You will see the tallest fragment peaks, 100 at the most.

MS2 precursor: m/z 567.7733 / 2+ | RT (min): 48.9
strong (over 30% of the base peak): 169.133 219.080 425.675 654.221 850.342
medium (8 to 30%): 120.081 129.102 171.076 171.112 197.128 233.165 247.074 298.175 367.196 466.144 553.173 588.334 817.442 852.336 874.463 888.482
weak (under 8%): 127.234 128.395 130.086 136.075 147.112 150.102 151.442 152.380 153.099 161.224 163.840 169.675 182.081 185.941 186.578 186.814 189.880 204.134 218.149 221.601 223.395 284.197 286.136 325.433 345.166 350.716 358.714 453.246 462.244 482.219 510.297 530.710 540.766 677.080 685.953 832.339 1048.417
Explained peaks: 147.112 y1 +K, 218.149 y2 +A, 588.334 y6, 817.442 y8 +TQ, 888.482 y9 +A, 247.074 b2 +DM, 129.102 y1-H2O, 130.086 y1-NH3, 219.080 a2
Shortlist: {"DMATQALDAAK": "90%"}
Error: -5.8 ppm; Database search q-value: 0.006; Source protein: Uncharacterized protein (THSYN_29630, A0A2K8UHS5); Location: 31-41; Organism: Candidatus Thiodictyon; Residues whose order the peaks leave open: D1-M2, T4-Q5, A6-A9

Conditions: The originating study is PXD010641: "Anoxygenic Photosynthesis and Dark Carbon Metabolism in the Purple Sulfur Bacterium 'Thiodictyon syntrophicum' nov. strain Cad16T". Sample species: Candidatus Thiodictyon syntrophicum str. Cad16. Cell pellets lysed in sodium deoxycholate, sonicated, digested with iST kit; nanoLC C18 column, Q Exactive DDA, label-free quantification with MaxQuant. Sample conditions: strain: Cad16T; genome: GCA_002813775.1; material: cells from in situ dialysis bag culture; medium: autotrophic Pfennig's medium II; setting: Lake Cadagno chemocline, in situ. The enzyme used for digestion was trypsin. Fragment spectra were generated by HCD and measured on Q Exactive.